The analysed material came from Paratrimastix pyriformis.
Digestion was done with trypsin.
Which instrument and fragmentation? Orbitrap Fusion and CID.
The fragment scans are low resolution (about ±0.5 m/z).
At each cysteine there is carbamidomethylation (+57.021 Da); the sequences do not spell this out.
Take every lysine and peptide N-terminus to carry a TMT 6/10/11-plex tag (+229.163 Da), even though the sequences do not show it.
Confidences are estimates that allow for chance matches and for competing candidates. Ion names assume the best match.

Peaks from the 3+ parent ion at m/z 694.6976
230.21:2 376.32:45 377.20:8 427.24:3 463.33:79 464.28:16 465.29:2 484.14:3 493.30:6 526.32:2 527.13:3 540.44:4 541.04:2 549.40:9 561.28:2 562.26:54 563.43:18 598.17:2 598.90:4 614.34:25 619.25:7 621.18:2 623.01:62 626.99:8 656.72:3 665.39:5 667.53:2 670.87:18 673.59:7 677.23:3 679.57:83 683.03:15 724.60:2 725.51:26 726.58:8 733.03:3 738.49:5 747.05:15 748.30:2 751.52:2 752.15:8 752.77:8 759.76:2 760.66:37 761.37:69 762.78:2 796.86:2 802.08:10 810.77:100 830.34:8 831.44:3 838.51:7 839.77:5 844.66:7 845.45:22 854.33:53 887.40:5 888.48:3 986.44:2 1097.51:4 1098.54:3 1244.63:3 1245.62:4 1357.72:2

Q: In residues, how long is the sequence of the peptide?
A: Residue count: 14.

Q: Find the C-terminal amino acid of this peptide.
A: It is lysine (K).

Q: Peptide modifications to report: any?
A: Yes - oxidation on M9.

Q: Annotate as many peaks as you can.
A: 376.32 [y(1) +K], 463.33 [y(2) +S], 562.26 [y(3) +V], 725.51 [y(4) +Y], 838.51 [y(5) +L], 626.99 [y(9)²⁺], 619.25 [b(3) +NCD], 830.34 [b(5) +PN], 887.40 [b(6) +G], 1097.51 [b(8) +PL], 549.40 [b(8)²⁺], 1244.63 [b(9) +M[Oxidation]], 623.01 [b(9)²⁺], 1357.72 [b(10) +L], 679.57 [b(10)²⁺], 760.66 [b(11)²⁺ +Y], 810.77 [b(12)²⁺ +V], 854.33 [b(13)²⁺ +S], 540.44 [b(8)-H2O²⁺], 752.15 [b(11)-H2O²⁺], 377.20 [y(1)+i], 464.28 [y(2)+i], 563.43 [y(3)+i], 726.58 [y(4)+i], 831.44 [b(5)+i], 888.48 [b(6)+i]

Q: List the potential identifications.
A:
1) NCDPNGPLM[Oxidation]LYVSK	high, 99%

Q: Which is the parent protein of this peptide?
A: Elongation factor 2 (PAPYR_8680, A0ABQ8UCI6), residues 432 to 445 (not unique: other genes encoding it, 1).

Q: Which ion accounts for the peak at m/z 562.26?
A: m/z 562.26 is y(3): the last 3 residues (VSK), charge 1+.

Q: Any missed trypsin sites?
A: None present.

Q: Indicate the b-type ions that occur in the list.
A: b3, b5, b6, b8, b9, b10, b11, b12 and b13.